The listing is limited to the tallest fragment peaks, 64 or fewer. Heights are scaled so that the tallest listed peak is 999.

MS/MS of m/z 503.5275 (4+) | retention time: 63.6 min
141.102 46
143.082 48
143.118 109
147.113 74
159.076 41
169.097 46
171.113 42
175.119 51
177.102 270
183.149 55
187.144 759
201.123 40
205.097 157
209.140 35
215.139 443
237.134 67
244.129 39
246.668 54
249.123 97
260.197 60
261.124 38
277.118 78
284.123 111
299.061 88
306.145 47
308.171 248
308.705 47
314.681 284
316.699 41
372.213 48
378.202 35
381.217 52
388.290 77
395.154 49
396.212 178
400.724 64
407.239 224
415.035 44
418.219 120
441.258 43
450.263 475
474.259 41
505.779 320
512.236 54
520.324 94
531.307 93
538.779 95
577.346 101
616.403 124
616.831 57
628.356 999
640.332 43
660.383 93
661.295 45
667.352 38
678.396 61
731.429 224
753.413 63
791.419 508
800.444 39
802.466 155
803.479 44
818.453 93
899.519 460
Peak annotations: 147.113 -> y1+ +K; 260.197 -> y2+ +L; 388.290 -> y3+ +K; 616.403 -> y5+ +LD; 308.705 -> y5++; 731.429 -> y6+ +D; 802.466 -> y7+ +A; 899.519 -> y8+ +P; 450.263 -> y8++; 616.831 -> y11++ +GFE; 667.352 -> y12++ +T; 171.113 -> b2+ +AV; 308.171 -> b3+ +H; 407.239 -> b4+ +V; 520.324 -> b5+ +I; 577.346 -> b6+ +G; 678.396 -> b7+ +T; 441.258 -> y8-H2O++; 505.779 -> y9-H2O++; 660.383 -> b7-H2O+; 381.217 -> b8-H2O++; 818.453 -> b9-H2O+; 143.118 -> a2+; 284.123 -> internal-PAD; 306.145 -> internal-TGF; 512.236 -> internal-PADLD; 640.332 -> internal-PADLDK
Peptide candidates:
1) AVHVIGTTGFEPADLDKLK (confidence 99%)
Chemical formula: C91H147N23O28
Calculated monoisotopic mass: 2010.0786 Da
Precursor mass error: +1.1 ppm
Explained intensity: 40%
Bonds covered: 14 of 18
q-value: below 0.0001
Taxon: Paracoccus denitrificans
Order not fixed by the main ion series: A1-V2, G9-E11, L15-D16
Looks chimeric with: TLYPIWGR, charge 2, m/z 503.28; its peaks: 175.119 -> y1+; 215.139 -> b2+; 378.202 -> b3+; 418.219 -> y3+; 531.307 -> y4+; 628.356 -> y5+; 791.419 -> y6+

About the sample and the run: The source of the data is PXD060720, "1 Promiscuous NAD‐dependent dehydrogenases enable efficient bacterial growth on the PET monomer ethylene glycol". Source organism: Paracoccus denitrificans SD1. The digestion used trypsin. Peptides were fragmented with HCD and the spectra were recorded on Orbitrap Exploris 480.